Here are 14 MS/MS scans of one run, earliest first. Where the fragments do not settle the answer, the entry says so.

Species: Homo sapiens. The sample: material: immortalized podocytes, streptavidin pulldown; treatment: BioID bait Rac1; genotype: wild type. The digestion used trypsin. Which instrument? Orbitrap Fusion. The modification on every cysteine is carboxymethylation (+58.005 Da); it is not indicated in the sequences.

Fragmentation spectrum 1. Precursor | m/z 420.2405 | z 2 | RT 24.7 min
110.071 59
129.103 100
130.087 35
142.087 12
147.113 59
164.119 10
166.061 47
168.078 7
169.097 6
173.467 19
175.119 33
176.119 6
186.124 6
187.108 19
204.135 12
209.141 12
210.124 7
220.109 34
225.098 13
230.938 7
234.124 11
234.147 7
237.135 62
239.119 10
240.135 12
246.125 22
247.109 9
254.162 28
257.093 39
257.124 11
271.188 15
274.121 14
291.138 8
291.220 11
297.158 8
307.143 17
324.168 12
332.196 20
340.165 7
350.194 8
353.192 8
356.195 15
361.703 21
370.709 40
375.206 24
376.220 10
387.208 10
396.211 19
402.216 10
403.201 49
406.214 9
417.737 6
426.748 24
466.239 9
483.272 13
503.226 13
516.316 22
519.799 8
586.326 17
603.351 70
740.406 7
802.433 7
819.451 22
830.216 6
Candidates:
  VHSLAGQK (high)
Elemental formula: C36H62N12O11
Theoretical neutral mass: 838.4661 Da
Peak labels:
m/z 129.103: y1-H2O
m/z 603.351: y6
m/z 237.135: b2
m/z 110.071: Imm-H
m/z 147.113: y1
m/z 370.709: y7²⁺
m/z 130.087: y1-NH3
m/z 516.316: y5
m/z 361.703: y7-H2O²⁺
m/z 332.196: y3
m/z 586.326: y6-NH3
m/z 209.141: a2
m/z 324.168: b3
m/z 257.124: internal-AGQ
m/z 740.406: y7
m/z 210.124: b4-H2O²⁺

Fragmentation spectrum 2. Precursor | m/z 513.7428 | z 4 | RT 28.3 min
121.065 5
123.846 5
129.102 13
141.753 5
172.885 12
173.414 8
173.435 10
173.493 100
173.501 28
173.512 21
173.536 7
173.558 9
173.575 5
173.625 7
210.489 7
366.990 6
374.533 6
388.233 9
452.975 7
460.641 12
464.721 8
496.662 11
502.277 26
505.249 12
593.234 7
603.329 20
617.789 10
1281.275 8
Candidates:
  KPGSHTHSASEDNTTNNVR (low)
Peak labels:
m/z 502.277: y4
m/z 603.329: y5
m/z 388.233: y3

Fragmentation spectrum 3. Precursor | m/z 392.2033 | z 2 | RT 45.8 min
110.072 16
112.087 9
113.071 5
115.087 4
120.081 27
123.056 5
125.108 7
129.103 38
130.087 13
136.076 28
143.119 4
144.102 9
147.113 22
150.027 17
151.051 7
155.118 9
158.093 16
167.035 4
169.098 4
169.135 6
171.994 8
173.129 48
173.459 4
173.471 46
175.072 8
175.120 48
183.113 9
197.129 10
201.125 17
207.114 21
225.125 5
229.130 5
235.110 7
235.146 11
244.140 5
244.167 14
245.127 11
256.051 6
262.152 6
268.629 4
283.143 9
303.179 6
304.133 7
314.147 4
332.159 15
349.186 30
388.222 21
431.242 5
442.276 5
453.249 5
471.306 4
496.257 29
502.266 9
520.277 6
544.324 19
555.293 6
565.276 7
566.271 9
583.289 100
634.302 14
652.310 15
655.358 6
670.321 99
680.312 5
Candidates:
  LSSFSSR (very high)
Elemental formula: C33H54N10O12
Theoretical neutral mass: 782.3923 Da
Peak labels:
m/z 583.289: y5
m/z 670.321: y6
m/z 175.120: y1
m/z 173.129: a2
m/z 349.186: y3
m/z 496.257: y4
m/z 120.081: Imm-F
m/z 207.114: internal-SF-CO
m/z 201.125: b2
m/z 158.093: y1-NH3
m/z 332.159: y3-NH3
m/z 652.310: y6-H2O
m/z 245.127: y2-NH3
m/z 283.143: y5-H2O²⁺
m/z 112.087: Imm-R-NH3
m/z 183.113: b2-H2O
m/z 175.072: internal-SS
m/z 235.110: internal-SF
m/z 565.276: y5-H2O
m/z 262.152: y2
m/z 244.140: y2-H2O

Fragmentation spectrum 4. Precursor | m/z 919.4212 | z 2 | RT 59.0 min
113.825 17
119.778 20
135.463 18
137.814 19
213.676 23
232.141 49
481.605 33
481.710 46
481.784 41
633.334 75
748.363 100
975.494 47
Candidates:
  VSAM[Oxidation]DNTQQVDGSASVGR (low)
Peak labels:
m/z 748.363: y8
m/z 633.334: y7
m/z 232.141: y2
m/z 975.494: y10

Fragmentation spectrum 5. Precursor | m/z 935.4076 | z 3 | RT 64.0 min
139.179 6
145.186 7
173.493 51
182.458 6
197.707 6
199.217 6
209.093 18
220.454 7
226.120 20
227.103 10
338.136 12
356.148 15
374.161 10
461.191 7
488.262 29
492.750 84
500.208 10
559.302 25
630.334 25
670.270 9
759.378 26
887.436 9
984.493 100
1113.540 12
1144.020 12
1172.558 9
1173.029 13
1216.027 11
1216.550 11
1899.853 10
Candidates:
  [Acetyl]-TTESGSDSESKPDQEAEPQEAAGAQGR (high)
Elemental formula: C110H174N34O52
Theoretical neutral mass: 2803.2016 Da
Peak labels:
m/z 984.493: y10
m/z 492.750: y10²⁺
m/z 488.262: y5
m/z 759.378: y8
m/z 559.302: y6
m/z 630.334: y7
m/z 226.120: internal-PQ
m/z 356.148: b3-H2O
m/z 1113.540: y11
m/z 1144.020: y22²⁺
m/z 1216.027: y24²⁺
m/z 227.103: b2-H2O
m/z 374.161: b3
m/z 500.208: b5-H2O
m/z 887.436: y9
m/z 670.270: internal-PDQEAE
m/z 461.191: b4

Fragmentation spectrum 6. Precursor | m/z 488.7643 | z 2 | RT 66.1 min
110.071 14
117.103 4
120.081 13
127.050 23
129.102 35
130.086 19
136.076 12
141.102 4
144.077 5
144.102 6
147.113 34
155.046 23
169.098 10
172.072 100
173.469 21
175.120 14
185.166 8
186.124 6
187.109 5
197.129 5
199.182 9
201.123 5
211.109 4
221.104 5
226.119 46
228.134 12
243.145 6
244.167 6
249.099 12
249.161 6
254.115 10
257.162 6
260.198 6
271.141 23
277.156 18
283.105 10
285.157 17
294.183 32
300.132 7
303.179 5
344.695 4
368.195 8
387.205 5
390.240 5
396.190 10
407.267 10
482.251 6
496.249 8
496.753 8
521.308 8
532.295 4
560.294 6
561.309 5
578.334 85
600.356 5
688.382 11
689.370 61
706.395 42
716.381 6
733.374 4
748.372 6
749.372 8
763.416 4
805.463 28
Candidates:
  GNVQGNLFK (very high)
Elemental formula: C43H69N13O13
Theoretical neutral mass: 975.5138 Da
Peak labels:
m/z 172.072: b2
m/z 578.334: y5
m/z 689.370: y6-NH3
m/z 706.395: y6
m/z 129.102: y1-H2O
m/z 147.113: y1
m/z 294.183: y2
m/z 805.463: y7
m/z 271.141: b3
m/z 155.046: b2-NH3
m/z 130.086: y1-NH3
m/z 277.156: y2-NH3
m/z 285.157: internal-VQG
m/z 120.081: Imm-F
m/z 228.134: internal-VQ
m/z 254.115: b3-NH3
m/z 407.267: y3
m/z 521.308: y4
m/z 300.132: internal-QGN
m/z 243.145: a3
m/z 390.240: y3-NH3
m/z 561.309: y5-NH3
m/z 144.077: a2

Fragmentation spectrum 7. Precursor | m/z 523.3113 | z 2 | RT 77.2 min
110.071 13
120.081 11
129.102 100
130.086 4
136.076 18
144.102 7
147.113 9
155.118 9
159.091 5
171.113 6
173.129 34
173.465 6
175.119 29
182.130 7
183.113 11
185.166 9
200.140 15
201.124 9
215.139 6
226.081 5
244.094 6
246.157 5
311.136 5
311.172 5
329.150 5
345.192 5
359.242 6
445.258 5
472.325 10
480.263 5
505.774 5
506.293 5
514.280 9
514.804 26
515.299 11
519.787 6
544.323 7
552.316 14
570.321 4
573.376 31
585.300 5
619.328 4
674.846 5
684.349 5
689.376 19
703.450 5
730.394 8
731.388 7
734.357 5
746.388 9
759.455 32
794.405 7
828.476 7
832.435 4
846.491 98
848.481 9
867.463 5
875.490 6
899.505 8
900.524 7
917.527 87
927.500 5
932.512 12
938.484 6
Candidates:
  KASWTLLAR (very high)
Elemental formula: C48H80N14O12
Theoretical neutral mass: 1044.6080 Da
Peak labels:
m/z 846.491: y7
m/z 917.527: y8
m/z 759.455: y6
m/z 573.376: y5
m/z 175.119: y1
m/z 514.804: prec-NH3²⁺
m/z 200.140: b2
m/z 183.113: b2-NH3
m/z 472.325: y4
m/z 899.505: y8-H2O
m/z 182.130: b2-H2O
m/z 828.476: y7-H2O
m/z 359.242: y3
m/z 215.139: internal-TL
m/z 159.091: Imm-W
m/z 246.157: y2

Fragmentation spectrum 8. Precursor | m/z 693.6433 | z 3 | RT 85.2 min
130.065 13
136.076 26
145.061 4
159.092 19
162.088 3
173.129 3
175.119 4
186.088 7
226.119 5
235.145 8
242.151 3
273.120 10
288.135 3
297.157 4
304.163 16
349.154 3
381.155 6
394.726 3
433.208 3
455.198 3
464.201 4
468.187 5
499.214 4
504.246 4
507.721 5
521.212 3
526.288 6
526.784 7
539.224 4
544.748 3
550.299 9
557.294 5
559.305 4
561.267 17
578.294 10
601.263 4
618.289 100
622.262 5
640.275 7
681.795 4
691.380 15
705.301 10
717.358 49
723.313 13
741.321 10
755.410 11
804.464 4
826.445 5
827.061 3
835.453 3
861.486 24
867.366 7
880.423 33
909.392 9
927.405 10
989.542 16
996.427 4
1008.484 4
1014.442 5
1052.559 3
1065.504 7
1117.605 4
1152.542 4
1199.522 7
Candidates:
  QCGKAFSFSSSFRM[Oxidation]HER (high)
Elemental formula: C88H131N27O28S2
Theoretical neutral mass: 2077.9098 Da
Peak labels:
m/z 304.163: y2
m/z 927.405: b8
m/z 909.392: b8-H2O
m/z 1065.504: y8
m/z 507.721: b9²⁺
m/z 1014.442: b9
m/z 1152.542: y9
m/z 996.427: b9-H2O
m/z 464.201: b8²⁺
m/z 499.214: b9-NH3²⁺
m/z 175.119: y1
m/z 455.198: b8-H2O²⁺

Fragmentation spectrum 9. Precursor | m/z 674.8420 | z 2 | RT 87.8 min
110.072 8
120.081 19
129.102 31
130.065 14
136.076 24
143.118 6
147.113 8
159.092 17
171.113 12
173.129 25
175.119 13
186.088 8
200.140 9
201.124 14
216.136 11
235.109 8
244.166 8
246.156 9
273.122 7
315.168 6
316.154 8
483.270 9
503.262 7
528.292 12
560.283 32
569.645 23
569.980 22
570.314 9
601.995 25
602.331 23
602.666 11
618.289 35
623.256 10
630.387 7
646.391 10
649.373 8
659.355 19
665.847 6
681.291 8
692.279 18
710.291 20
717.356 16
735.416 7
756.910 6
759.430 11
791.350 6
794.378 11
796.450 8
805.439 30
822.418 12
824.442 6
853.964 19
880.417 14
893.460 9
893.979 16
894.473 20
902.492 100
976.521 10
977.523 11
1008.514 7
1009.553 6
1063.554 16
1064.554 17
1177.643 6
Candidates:
  QVDIVITCTGNK (high)
Elemental formula: C56H97N15O21S
Theoretical neutral mass: 1347.6704 Da
Peak labels:
m/z 129.102: y1-H2O
m/z 794.378: y7
m/z 200.140: a2
m/z 147.113: y1
m/z 681.291: y6
m/z 665.847: prec-H2O²⁺
m/z 315.168: a3

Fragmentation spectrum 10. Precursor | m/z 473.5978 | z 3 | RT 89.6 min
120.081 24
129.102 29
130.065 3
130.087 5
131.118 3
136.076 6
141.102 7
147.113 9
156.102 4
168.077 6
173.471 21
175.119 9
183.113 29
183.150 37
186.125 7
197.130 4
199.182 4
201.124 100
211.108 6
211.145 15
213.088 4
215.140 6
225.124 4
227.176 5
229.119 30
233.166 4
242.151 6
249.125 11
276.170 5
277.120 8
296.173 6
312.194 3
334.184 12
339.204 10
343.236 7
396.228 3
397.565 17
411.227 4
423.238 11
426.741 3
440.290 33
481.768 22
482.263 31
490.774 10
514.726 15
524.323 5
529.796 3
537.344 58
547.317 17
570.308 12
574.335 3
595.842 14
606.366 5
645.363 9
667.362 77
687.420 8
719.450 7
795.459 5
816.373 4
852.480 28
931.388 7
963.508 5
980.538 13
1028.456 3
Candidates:
  EVPLQGKPFFTR (very high)
Elemental formula: C67H103N17O17
Theoretical neutral mass: 1417.7718 Da
Peak labels:
m/z 201.124: a2
m/z 667.362: y5
m/z 183.150: internal-PL-CO
m/z 482.263: y8-NH3²⁺
m/z 229.119: b2
m/z 852.480: y7
m/z 120.081: Imm-F
m/z 481.768: y8-H2O²⁺
m/z 547.317: y9²⁺
m/z 397.565: y10³⁺
m/z 211.145: internal-PL
m/z 595.842: y10²⁺
m/z 980.538: y8
m/z 570.308: y4
m/z 334.184: y5²⁺
m/z 249.125: internal-FT
m/z 423.238: y3
m/z 339.204: internal-PLQ
m/z 490.774: y8²⁺
m/z 175.119: y1
m/z 186.125: internal-GK
m/z 242.151: internal-LQ
m/z 211.108: b2-H2O
m/z 795.459: y6
m/z 524.323: internal-PLQGK
m/z 963.508: y8-NH3
m/z 276.170: y2
m/z 197.130: internal-VP
m/z 426.741: y7²⁺
m/z 396.228: internal-PLQG

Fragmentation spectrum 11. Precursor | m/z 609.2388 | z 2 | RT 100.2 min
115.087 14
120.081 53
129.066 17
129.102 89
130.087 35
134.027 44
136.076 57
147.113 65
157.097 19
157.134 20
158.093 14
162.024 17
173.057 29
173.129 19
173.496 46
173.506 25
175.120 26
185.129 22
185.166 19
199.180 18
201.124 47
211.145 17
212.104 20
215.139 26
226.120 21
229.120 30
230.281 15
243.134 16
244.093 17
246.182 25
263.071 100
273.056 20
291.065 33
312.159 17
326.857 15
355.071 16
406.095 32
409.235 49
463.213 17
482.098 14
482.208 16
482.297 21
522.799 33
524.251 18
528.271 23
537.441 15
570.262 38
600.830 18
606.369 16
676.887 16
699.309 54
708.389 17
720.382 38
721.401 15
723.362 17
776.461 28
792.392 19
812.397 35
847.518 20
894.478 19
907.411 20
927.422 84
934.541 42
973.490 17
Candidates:
  CEDLECYVK (very high)
Elemental formula: C50H76N10O21S2
Theoretical neutral mass: 1216.4628 Da
Peak labels:
m/z 263.071: a2
m/z 129.102: y1-H2O
m/z 927.422: y7
m/z 147.113: y1
m/z 136.076: Imm-Y
m/z 699.309: y5
m/z 134.027: a1
m/z 570.262: y4
m/z 130.087: y1-NH3
m/z 812.397: y6
m/z 291.065: b2
m/z 406.095: b3
m/z 246.182: y2
m/z 273.056: b2-H2O

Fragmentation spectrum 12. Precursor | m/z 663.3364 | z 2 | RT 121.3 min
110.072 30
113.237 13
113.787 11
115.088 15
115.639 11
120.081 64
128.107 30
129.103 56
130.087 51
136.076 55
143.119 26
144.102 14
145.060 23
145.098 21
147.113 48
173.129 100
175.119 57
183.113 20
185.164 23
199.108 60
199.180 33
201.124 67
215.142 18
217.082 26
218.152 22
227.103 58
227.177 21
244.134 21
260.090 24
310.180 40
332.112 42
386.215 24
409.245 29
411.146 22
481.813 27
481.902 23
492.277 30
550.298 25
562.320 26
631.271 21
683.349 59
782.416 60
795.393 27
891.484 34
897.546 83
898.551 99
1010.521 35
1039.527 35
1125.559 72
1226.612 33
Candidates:
  VTDDLVCLVYK (very high)
Elemental formula: C59H96N12O20S
Theoretical neutral mass: 1324.6585 Da
Peak labels:
m/z 173.129: a2
m/z 1125.559: y9
m/z 201.124: b2
m/z 782.416: y6
m/z 683.349: y5
m/z 129.103: y1-H2O
m/z 136.076: Imm-Y
m/z 130.087: y1-NH3
m/z 147.113: y1
m/z 332.112: internal-TDD
m/z 310.180: y2
m/z 1010.521: y8
m/z 1226.612: y10
m/z 409.245: y3
m/z 183.113: b2-H2O

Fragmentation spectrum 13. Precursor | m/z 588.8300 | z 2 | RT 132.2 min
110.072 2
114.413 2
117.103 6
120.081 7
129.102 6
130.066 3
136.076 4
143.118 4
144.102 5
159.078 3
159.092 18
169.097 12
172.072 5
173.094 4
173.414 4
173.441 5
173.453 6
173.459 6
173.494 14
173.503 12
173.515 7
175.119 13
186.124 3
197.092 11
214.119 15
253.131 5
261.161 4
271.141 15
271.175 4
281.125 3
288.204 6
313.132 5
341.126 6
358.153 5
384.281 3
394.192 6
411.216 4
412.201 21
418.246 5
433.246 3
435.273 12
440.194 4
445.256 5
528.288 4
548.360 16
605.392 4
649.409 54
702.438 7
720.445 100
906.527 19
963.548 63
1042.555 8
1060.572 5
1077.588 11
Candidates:
  VNGWATLFLR (very high)
Elemental formula: C56H85N15O13
Theoretical neutral mass: 1175.6451 Da
Peak labels:
m/z 720.445: y6
m/z 963.548: y8
m/z 649.409: y5
m/z 906.527: y7
m/z 159.092: Imm-W
m/z 548.360: y4
m/z 271.141: b3
m/z 214.119: b2
m/z 175.119: y1
m/z 435.273: y3
m/z 1077.588: y9
m/z 197.092: b2-NH3
m/z 702.438: y6-H2O
m/z 120.081: Imm-F
m/z 288.204: y2
m/z 418.246: y3-NH3
m/z 445.256: y7-NH3²⁺
m/z 358.153: internal-NGW
m/z 253.131: b3-H2O
m/z 172.072: internal-NG
m/z 1060.572: y9-NH3
m/z 271.175: y2-NH3
m/z 440.194: b4-NH3
m/z 261.161: internal-LF
m/z 173.094: internal-AT
m/z 186.124: a2
m/z 433.246: internal-ATLF

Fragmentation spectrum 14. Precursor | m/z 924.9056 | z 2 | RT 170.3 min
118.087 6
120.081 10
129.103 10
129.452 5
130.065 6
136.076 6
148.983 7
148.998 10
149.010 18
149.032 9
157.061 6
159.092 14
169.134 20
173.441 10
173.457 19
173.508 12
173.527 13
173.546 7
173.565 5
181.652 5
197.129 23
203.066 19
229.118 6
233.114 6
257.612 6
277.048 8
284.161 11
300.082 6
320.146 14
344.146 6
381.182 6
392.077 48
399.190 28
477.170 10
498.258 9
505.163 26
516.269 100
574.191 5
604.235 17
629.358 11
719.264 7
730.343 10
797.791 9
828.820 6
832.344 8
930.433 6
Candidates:
  DCDLVDLDDASLPVSDV (very high)
Elemental formula: C76H121N17O34S
Theoretical neutral mass: 1847.7983 Da
Peak labels:
m/z 516.269: y5
m/z 392.077: b3
m/z 399.190: internal-PVSD
m/z 505.163: b4
m/z 197.129: internal-PV
m/z 169.134: internal-PV-CO
m/z 203.066: internal-SD
m/z 604.235: b5
m/z 320.146: y3
m/z 284.161: internal-PVS
m/z 629.358: y6
m/z 477.170: a4
m/z 498.258: y5-H2O
m/z 832.344: b7
m/z 277.048: b2
m/z 719.264: b6
m/z 118.087: y1
m/z 229.118: internal-DL
m/z 344.146: internal-DLD
m/z 233.114: y2